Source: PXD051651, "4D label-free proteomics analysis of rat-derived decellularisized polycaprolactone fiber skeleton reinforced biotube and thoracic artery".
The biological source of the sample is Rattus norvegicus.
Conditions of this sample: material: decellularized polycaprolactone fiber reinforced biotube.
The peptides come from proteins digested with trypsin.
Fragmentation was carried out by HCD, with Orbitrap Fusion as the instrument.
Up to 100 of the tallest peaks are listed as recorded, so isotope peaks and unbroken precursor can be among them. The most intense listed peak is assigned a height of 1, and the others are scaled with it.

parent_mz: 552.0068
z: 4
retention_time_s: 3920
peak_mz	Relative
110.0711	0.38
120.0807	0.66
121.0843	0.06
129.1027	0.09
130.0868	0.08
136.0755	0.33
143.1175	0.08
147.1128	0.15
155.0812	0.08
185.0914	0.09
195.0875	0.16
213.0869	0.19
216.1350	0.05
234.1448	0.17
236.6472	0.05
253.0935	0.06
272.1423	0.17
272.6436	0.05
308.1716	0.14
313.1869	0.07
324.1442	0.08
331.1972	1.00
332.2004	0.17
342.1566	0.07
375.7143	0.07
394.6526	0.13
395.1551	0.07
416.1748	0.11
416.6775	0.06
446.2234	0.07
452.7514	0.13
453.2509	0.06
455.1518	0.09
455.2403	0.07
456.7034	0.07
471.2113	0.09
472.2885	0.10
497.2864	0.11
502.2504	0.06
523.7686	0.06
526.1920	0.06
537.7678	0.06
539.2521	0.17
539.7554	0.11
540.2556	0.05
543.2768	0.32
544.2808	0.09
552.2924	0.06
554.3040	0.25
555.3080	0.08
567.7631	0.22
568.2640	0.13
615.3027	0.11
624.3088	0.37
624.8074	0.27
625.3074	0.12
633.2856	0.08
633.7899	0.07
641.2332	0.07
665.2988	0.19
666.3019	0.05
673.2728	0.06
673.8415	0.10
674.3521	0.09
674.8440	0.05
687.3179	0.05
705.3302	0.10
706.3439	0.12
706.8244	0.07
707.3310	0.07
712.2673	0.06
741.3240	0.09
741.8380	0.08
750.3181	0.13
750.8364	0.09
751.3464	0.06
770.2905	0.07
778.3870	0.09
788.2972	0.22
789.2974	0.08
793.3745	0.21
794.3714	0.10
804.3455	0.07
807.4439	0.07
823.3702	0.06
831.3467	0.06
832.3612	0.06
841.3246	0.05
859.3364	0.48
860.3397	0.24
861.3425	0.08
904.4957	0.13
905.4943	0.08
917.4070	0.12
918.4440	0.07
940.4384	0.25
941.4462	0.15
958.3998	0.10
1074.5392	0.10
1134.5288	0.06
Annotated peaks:
m/z 147.1128: y1 +K
m/z 234.1448: y2 +S
m/z 331.1972: y3 +P
m/z 446.2234: y4 +D
m/z 543.2768: y5 +P
m/z 272.1423: y5^2+
m/z 706.3439: y6 +Y
m/z 793.3745: y7 +S
m/z 940.4384: y8 +F
m/z 539.2521: y9^2+ +H
m/z 1134.5288: y10 +G
m/z 567.7631: y10^2+
m/z 624.3088: y11^2+ +L
m/z 673.8415: y12^2+ +V
m/z 471.2113: b3 +FWH
m/z 673.2728: b5 +DS
m/z 788.2972: b6 +D
m/z 394.6526: b6^2+
m/z 859.3364: b7 +A
m/z 958.3998: b8 +V
m/z 633.2856: b11^2+ +LGH
m/z 706.8244: b12^2+ +F
m/z 129.1027: y1-H2O
m/z 130.0868: y1-NH3
m/z 216.1350: y2-H2O
m/z 313.1869: y3-H2O
m/z 615.3027: y11-H2O^2+
m/z 770.2905: b6-H2O
m/z 841.3246: b7-H2O
m/z 741.3240: b13-H2O^2+
m/z 831.3467: a7
m/z 185.0914: internal-PS
m/z 195.0875: internal-GH
m/z 213.0869: internal-PD
m/z 253.0935: internal-HD
m/z 308.1716: internal-LGH
m/z 324.1442: internal-WH
m/z 342.1566: internal-GHF
m/z 455.1518: internal-HDSD
m/z 455.2403: internal-LGHF
m/z 110.0711: imm(H)
m/z 120.0807: imm(F)
m/z 136.0755: imm(Y)
m/z 121.0843: imm(F) 13C
m/z 272.6436: y5^2+ 13C
m/z 332.2004: y3 13C
m/z 395.1551: b6^2+ 13C
m/z 539.7554: y9^2+ 13C
m/z 540.2556: y9^2+ 13C2
m/z 544.2808: y5 13C
m/z 568.2640: y10^2+ 13C
m/z 624.8074: y11^2+ 13C
m/z 625.3074: y11^2+ 13C2
m/z 633.7899: b11^2+ 13C
m/z 707.3310: b12^2+ 13C
m/z 789.2974: b6 13C
m/z 794.3714: y7 13C
m/z 860.3397: b7 13C
m/z 861.3425: b7 13C2
m/z 941.4462: y8 13C
Leading candidate: FWHDSDAVLGHFSYPDPSK 99%
Chemical formula: C103H137N25O30; Organism: Rattus norvegicus; Order not fixed by the main ion series: F1-H3, D4-S5